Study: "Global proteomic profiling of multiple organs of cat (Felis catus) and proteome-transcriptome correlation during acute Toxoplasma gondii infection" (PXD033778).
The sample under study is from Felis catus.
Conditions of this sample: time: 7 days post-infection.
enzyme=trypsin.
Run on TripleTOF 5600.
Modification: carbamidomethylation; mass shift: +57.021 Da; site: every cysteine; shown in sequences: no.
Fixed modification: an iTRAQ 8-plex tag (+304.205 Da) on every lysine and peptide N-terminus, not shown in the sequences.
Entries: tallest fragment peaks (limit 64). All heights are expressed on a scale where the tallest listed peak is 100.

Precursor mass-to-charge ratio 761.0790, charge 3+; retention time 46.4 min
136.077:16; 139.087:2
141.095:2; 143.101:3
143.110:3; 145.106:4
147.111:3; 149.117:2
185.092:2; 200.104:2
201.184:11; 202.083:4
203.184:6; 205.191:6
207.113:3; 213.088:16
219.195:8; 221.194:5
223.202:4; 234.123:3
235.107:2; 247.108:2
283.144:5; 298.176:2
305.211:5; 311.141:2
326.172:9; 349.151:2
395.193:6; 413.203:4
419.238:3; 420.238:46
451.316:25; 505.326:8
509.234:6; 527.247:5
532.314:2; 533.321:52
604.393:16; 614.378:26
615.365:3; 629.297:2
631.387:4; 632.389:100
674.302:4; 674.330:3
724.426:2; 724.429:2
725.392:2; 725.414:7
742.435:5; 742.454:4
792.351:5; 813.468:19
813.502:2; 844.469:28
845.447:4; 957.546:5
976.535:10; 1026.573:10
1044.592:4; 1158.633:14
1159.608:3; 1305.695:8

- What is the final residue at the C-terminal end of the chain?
  Lysine (K).

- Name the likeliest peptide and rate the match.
  DLVPDLSNFYAQYK
Probability correct: 0.99

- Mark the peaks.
    136.08 Imm-Y
  185.09 internal-PD-CO
  200.10 internal-AQ
  202.08 internal-SN
  207.11 internal-YA-CO
  213.09 internal-PD
  235.11 internal-YA
  305.21 tag ion
  349.15 internal-SNF
  413.20 internal-PDLS
  420.24 b1
  451.32 y1
  505.33 a2
  533.32 b2
  604.39 a3
  614.38 y2
  632.39 b3
  724.43 y3-H2O
  725.41 y3-NH3
  742.44 y3
  813.47 y4
  844.47 b5
  957.55 b6
  976.54 y5
  1026.57 b7-H2O
  1158.63 b8
  1305.70 b9